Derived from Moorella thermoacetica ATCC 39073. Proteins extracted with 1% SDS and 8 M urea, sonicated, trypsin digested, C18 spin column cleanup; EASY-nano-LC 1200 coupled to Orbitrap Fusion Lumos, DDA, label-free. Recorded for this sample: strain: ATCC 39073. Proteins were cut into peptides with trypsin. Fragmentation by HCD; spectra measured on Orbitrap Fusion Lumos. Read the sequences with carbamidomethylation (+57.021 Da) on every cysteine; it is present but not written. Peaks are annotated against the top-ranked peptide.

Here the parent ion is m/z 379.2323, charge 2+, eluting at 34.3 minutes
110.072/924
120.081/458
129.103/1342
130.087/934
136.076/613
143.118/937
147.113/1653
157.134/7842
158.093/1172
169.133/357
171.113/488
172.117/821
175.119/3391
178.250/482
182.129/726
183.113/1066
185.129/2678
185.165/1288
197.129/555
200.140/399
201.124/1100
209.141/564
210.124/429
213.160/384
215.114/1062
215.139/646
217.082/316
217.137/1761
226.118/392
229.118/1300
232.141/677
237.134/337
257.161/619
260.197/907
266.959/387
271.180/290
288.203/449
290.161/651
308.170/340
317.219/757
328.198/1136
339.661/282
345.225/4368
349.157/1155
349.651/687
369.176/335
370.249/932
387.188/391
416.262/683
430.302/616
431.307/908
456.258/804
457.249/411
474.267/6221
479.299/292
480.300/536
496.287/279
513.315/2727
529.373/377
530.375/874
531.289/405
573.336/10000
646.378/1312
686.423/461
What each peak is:
  175.119 y1 +R
  232.141 y2 +G
  345.225 y3 +L
  474.267 y4 +E
  573.336 y5 +V
  686.423 y6 +L
  185.129 b2 +AL
  158.093 y1-NH3
  215.114 y2-NH3
  328.198 y3-NH3
  456.258 y4-H2O
  157.134 a2
  143.118 internal LG-CO
  171.113 internal LG
  185.165 internal LV-CO
  201.124 internal VE-CO
  213.160 internal LV
  229.118 internal VE
Potential peptides: {"ALVELGR": 0.99}
Modified residues: none | Bond coverage: 6 of 6 | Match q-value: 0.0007 | Stretches of unproven order: none